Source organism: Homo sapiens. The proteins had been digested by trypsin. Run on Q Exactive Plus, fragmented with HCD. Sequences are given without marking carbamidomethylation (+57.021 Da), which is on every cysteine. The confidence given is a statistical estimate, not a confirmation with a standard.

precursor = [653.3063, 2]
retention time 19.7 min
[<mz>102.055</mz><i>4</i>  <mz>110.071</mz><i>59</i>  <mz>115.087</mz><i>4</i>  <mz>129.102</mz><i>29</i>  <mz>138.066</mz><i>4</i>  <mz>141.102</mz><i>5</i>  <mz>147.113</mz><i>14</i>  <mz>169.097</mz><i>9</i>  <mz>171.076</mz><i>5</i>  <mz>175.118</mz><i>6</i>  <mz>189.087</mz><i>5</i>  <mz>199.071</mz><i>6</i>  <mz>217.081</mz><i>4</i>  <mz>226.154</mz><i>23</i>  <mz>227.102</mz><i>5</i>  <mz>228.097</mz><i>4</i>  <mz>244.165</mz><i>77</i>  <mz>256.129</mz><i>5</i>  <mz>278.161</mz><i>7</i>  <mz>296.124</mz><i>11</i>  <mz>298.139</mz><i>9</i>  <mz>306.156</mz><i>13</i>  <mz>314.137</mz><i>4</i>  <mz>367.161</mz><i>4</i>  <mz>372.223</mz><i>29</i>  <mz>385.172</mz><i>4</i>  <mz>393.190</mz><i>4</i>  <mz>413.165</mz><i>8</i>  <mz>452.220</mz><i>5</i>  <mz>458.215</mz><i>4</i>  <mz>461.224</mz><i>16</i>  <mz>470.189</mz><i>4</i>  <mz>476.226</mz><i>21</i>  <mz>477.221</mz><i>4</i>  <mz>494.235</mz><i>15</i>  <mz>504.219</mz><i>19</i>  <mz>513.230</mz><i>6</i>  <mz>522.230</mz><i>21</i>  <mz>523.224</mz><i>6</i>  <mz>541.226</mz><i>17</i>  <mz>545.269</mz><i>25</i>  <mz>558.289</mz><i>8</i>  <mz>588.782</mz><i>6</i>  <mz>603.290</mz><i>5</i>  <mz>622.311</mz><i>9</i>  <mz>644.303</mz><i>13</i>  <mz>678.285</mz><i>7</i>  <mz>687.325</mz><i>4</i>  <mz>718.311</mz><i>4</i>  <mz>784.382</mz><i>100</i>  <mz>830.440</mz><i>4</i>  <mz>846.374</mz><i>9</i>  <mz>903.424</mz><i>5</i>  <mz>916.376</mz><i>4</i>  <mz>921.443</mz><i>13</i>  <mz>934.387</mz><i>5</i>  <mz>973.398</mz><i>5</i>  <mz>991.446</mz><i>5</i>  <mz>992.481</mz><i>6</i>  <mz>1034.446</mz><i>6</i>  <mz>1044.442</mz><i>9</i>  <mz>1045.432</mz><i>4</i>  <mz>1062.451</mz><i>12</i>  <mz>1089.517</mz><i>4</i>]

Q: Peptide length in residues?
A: A total of 13 residues.

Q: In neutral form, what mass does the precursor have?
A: 1304.598 Da, i.e. (m/z − 1.00728) × 2.

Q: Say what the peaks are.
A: 102.06 [a(1)] | 110.07 [imm H] | 129.10 [y(1)-H2O] | 141.10 [int. PA-CO] | 147.11 [y(1)] | 169.10 [int. PA] | 189.09 [a(2)] | 199.07 [b(2)-H2O] | 217.08 [b(2)] | 226.15 [y(2)-H2O] | 227.10 [int. PE] | 244.17 [y(2)] | 256.13 [int. SPA] | 296.12 [b(3)-H2O] | 298.14 [int. PEA] | 306.16 [int. PAH] | 314.14 [b(3)] | 367.16 [b(4)-H2O] | 372.22 [y(4)] | 385.17 [b(4)] | 393.19 [int. SPAH] | 413.17 [int. PEAD] | 452.22 [y(9)-H2O^2] | 461.22 [y(9)^2] | 470.19 [int. PEADG] | 494.24 [a(5)] | 504.22 [b(5)-H2O] | 522.23 [b(5)] | 541.23 [int. PEADGA] | 545.27 [y(11)^2] | 558.29 [y(6)] | 588.78 [y(12)^2] | 603.29 [int. PAHPEA] | 644.30 [parent-H2O^2] | 687.33 [y(7)] | 784.38 [y(8)] | 903.42 [y(9)-H2O] | 916.38 [b(9)-H2O] | 921.44 [y(9)] | 934.39 [b(9)] | 973.40 [b(10)-H2O] | 992.48 [y(10)] | 1034.45 [a(11)] | 1044.44 [b(11)-H2O] | 1062.45 [b(11)] | 1089.52 [y(11)]

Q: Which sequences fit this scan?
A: ESPAHPEADGAPK
P(correct): 99%

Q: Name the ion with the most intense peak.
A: The peak at m/z 784.382 is assigned to y(8), which represents the last 8 residues (PEADGAPK), charge 1+.